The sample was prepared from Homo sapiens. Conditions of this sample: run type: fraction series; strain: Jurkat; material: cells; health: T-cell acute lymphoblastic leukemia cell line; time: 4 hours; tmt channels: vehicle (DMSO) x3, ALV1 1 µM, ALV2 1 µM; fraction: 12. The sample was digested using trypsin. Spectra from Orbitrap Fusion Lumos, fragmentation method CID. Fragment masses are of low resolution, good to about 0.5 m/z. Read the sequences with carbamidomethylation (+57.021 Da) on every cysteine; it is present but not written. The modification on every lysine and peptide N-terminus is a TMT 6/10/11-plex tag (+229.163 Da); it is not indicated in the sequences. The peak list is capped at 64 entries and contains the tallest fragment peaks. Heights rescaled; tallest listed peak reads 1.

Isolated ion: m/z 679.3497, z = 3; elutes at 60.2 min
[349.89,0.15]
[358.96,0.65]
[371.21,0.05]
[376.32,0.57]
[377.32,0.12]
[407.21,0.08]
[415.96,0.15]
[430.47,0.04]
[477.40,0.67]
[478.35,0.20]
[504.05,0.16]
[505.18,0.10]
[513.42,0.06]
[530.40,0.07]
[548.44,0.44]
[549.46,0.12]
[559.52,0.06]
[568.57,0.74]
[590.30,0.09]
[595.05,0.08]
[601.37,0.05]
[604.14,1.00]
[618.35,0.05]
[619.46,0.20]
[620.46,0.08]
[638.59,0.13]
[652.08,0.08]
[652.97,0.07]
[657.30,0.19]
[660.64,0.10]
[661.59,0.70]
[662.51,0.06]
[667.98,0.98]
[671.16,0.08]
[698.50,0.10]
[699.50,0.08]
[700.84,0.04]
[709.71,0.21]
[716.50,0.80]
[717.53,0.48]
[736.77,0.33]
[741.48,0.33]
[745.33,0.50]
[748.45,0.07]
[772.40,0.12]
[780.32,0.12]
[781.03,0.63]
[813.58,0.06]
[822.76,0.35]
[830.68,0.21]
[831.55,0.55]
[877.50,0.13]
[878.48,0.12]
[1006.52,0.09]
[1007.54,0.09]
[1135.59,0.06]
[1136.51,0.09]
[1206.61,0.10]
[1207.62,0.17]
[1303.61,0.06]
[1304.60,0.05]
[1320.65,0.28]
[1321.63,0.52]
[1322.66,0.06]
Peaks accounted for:
mz,ion
376.32,y1+
477.40,y2+
548.44,y3+
619.46,y4+
716.50,y5+
358.96,y5++
830.68,y6+
415.96,y6++
590.30,b3+
748.45,b5+
877.50,b6+
1006.52,b7+
504.05,b7++
1135.59,b8+
568.57,b8++
1206.61,b9+
604.14,b9++
1320.65,b10+
709.71,b11++
745.33,b12++
780.32,b13++
530.40,y3-H2O+
601.37,y4-H2O+
698.50,y5-H2O+
813.58,y6-NH3+
559.52,b8-H2O++
595.05,b9-H2O++
1303.61,b10-NH3+
652.08,b10-H2O++
377.32,y1+ isotope
478.35,y2+ isotope
549.46,y3+ isotope
620.46,y4+ isotope
717.53,y5+ isotope
1304.60,b10-NH3+ isotope
Call: SSWASEEEANPAATK (0.99)
Chemical formula: C82[13C]8H140N20[15N]2O31; Precursor mass error: +0.4 ppm; Intensity explained: 58%; Precursor neutral mass: 2035.027 Da; Residues the ladder does not order: S1-W3, A4-S5